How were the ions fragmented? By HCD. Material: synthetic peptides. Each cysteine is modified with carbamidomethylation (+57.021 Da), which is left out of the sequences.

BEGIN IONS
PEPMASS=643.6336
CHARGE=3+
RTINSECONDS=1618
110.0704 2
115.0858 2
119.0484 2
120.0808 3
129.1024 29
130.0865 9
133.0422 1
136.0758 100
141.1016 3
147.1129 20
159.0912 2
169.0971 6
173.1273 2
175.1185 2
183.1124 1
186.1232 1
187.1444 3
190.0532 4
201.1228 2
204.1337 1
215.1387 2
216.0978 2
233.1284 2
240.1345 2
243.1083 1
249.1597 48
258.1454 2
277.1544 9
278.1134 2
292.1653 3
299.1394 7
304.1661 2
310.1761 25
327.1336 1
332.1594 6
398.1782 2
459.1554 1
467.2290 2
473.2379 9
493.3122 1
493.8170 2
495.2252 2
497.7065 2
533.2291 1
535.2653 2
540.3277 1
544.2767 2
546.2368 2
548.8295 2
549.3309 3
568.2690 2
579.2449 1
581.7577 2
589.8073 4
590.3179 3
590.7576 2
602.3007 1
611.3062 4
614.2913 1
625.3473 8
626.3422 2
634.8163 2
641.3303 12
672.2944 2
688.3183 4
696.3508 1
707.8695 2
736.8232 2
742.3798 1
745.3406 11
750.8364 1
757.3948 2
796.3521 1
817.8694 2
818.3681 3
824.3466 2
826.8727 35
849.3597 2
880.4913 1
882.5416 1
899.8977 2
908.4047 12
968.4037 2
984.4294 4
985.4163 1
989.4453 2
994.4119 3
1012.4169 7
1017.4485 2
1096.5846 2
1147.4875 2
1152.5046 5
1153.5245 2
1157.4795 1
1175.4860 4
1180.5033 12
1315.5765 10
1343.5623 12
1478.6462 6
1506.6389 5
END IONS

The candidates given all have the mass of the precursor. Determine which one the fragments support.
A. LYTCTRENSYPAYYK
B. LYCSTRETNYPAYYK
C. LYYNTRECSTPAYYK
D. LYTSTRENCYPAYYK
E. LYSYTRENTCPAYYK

The answer is LYYNTRECSTPAYYK, option C.

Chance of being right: 99%
Fragment annotation:
* 147.1129 = y1 +K
* 310.1761 = y2 +Y
* 473.2379 = y3 +Y
* 544.2767 = y4 +A
* 641.3303 = y5 +P
* 742.3798 = y6 +T
* 989.4453 = y8 +CS
* 495.2252 = y8^2+
* 688.3183 = y11^2+ +TRE
* 745.3406 = y12^2+ +N
* 826.8727 = y13^2+ +Y
* 908.4047 = y14^2+ +Y
* 277.1544 = b2 +LY
* 129.1024 = y1-H2O
* 130.0865 = y1-NH3
* 292.1653 = y2-H2O
* 736.8232 = y12-NH3^2+
* 817.8694 = y13-H2O^2+
* 899.8977 = y14-NH3^2+
* 249.1597 = a2
* 141.1016 = int(PA-CO)
* 169.0971 = int(PA)
* 216.0978 = int(NT)
* 278.1134 = int(YN)
* 299.1394 = int(YY-CO)
* 327.1336 = int(YY)
* 332.1594 = int(PAY)
* 535.2653 = int(YNTR)
* 133.0422 = imm(C(cam))
* 136.0758 = imm(Y)
* 818.3681 = y13-H2O^2+ 13C